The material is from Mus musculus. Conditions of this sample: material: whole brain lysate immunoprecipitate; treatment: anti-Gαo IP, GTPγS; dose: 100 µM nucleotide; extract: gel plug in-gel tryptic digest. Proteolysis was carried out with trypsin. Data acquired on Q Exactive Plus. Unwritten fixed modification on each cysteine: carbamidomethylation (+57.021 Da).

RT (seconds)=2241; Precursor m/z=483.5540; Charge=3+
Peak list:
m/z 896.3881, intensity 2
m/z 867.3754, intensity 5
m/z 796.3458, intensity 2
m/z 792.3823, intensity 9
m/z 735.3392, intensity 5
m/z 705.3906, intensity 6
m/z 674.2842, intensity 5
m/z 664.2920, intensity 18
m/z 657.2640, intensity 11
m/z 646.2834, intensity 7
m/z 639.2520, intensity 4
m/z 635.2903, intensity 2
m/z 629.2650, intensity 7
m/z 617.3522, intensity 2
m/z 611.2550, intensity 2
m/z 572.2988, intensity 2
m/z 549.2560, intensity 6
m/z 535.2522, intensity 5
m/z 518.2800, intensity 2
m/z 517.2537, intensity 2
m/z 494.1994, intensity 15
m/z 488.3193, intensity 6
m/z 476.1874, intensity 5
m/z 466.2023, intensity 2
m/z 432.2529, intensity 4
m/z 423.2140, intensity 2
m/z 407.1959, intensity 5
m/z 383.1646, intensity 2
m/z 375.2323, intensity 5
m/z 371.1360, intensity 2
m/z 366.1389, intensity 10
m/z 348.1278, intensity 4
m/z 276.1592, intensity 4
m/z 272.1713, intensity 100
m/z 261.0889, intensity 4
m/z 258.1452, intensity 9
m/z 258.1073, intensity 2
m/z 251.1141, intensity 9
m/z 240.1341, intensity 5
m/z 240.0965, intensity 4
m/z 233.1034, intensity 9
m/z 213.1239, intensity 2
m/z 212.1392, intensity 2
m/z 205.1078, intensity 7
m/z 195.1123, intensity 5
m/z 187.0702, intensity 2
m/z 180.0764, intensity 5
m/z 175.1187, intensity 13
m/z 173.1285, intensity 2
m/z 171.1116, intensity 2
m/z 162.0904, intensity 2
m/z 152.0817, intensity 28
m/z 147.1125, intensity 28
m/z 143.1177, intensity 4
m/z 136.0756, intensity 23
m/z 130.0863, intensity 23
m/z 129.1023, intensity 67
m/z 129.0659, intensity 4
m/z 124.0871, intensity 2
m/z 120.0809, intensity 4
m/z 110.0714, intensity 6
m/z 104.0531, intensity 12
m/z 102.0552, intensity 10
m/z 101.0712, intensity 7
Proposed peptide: [+42.0106]-HADQYKEQMEK, fairly high
Calculated monoisotopic mass: 1447.6402 Da | Bond coverage: 10 of 10 | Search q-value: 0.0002 | From protein: Myosin-10 (Myh10, Q61879) | Neutral mass: 1447.640 Da
Fragment annotation:
y1-H2O	129.10
y1	147.11
a1	152.08
Imm-Y	136.08
y1-NH3	130.09
y5	664.29
b4	494.20
Imm-M	104.05
b5	657.26
Imm-E	102.06
b3	366.14
b2	251.11
y2-H2O	258.15
b2-H2O	233.10
y6	792.38
y5-H2O	646.28
a5	629.27
Imm-Q	101.07
Imm-H	110.07
y4	535.25
b4-H2O	476.19
y3	407.20
b1	180.08
b3-H2O	348.13
y2	276.16
int EQ-H2O	240.10
int ME	261.09
b5-H2O	639.25
y10++	635.29
a4	466.20
b7-H2O	896.39
int EQ	258.11
int AD	187.07